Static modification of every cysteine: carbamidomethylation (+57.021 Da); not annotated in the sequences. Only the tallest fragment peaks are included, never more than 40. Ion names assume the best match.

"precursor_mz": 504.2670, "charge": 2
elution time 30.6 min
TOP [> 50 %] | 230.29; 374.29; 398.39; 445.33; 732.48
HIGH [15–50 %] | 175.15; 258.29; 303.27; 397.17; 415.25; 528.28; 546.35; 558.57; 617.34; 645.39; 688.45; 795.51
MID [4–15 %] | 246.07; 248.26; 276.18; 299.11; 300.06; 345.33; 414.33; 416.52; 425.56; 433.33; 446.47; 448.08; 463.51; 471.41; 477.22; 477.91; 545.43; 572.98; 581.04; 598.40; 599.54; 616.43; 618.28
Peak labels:
mz,ion
175.15,y(1)
303.27,y(3)
374.29,y(4)
445.33,y(5)
645.39,y(7)
732.48,y(8)
276.18,b(2)
258.29,b(2)-H2O
433.33,b(4)-NH3
545.43,b(5)-H2O
546.35,b(5)-NH3
616.43,b(6)-H2O
617.34,b(6)-NH3
688.45,b(7)-NH3
248.26,a(2)
446.47,y(5) isotope
618.28,b(6)-NH3 isotope
Top hit: QFSSLAAGAR (0.99)
Calculated mass: 1006.5196 Da; Bond coverage: 6 of 9; Observed mass: 1006.519 Da; Order not fixed by the main ion series: Q1-F2, S4-L5, G8-A9

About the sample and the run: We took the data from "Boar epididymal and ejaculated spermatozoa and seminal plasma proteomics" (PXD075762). Biological source: Sus scrofa domesticus. Conditions of this sample: strain: Pietrain; material: epididymal spermatozoa; health: mature fertile; fraction: gel band 18; extract: SDS extraction, SDS-PAGE in-gel tryptic digest. Peptides were generated by digestion with trypsin. Spectra from LTQ Orbitrap Velos, fragmentation method CID. Fragment masses are of low resolution, good to about 0.5 m/z.